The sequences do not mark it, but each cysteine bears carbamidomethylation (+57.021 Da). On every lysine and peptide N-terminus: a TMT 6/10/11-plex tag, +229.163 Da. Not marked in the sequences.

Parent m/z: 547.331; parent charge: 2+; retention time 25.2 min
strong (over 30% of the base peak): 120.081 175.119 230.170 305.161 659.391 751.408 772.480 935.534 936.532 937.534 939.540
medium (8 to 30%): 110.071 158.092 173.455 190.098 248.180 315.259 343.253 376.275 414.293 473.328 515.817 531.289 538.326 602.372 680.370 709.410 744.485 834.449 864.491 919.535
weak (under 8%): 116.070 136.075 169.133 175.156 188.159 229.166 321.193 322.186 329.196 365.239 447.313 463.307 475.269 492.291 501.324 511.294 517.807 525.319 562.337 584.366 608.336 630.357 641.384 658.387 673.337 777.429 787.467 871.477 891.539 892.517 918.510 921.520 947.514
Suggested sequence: IASTGLFR
ID confidence: firm
Modified residues: only the fixed ones
Molecular formula: C47[13C]4H85N12[15N]O13
Monoisotopic mass: 1092.6494 Da
Backbone bonds with an ion: 7 of 7
Source protein: Protochlorophyllide reductase B, chloroplastic (PORB, P21218)
Position in protein: 310-317
Organism: Arabidopsis thaliana
Measured neutral mass: 1092.647 Da
Order not shown by the fragments: none
Fragment matches: 120.081 (Imm-F) | 158.092 (y1-NH3) | 175.119 (y1) | 230.170 (cleaved tag) | 305.161 (y2-NH3) | 315.259 (a1) | 322.186 (y2) | 343.253 (b1) | 414.293 (b2) | 473.328 (a3) | 475.269 (y4-NH3) | 492.291 (y4) | 501.324 (b3) | 538.326 (prec-H2O++) | 584.366 (b4-H2O) | 602.372 (b4) | 641.384 (b5-H2O) | 659.391 (b5) | 680.370 (y6) | 744.485 (a6) | 751.408 (y7) | 772.480 (b6) | 919.535 (b7)

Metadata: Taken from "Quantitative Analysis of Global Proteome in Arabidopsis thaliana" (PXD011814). This one is from Arabidopsis thaliana. The sample: material: seedling. Protease: trypsin. The instrument in this experiment was Q Exactive; ions were fragmented by HCD.